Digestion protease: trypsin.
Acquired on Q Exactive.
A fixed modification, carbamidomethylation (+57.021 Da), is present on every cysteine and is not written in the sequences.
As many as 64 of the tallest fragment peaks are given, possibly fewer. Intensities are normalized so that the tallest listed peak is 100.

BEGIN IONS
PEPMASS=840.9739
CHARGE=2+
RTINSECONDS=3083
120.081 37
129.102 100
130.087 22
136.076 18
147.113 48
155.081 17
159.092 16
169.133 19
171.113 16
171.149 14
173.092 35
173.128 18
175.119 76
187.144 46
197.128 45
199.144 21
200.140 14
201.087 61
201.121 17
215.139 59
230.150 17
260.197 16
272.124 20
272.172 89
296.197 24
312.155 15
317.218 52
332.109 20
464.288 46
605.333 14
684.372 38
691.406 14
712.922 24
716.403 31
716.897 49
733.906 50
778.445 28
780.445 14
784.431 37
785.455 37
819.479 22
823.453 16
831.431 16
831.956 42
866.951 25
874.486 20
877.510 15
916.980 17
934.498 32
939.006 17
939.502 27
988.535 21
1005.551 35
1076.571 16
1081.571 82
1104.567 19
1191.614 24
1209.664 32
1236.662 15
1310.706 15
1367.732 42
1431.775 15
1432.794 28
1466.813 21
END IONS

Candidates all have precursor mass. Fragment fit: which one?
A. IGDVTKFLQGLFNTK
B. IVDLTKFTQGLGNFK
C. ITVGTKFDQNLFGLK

Selected: C, ITVGTKFDQNLFGLK.

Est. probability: 99%
Ions assigned: 129.102 y_1-H2O; 1081.571 y_9; 215.139 b_2; 317.218 y_3; 733.906 y_13²⁺; 147.113 y_1; 187.144 a_2; 464.288 y_4; 197.128 b_2-H2O; 831.956 prec-H2O²⁺; 1367.732 y_12; 684.372 y_12²⁺; 784.431 y_14²⁺; 120.081 immonium F; 934.498 y_8; 1209.664 y_10; 296.197 b_3-H2O; 819.479 y_7; 130.087 y_1-NH3; 1466.813 y_13; 1104.567 b_10; 173.128 int. TV-CO; 201.121 int. TV; 230.150 int. TK; 171.113 int. GL; 1076.571 a_10; 260.197 y_2; 1310.706 y_11; 605.333 y_10²⁺; 691.406 y_6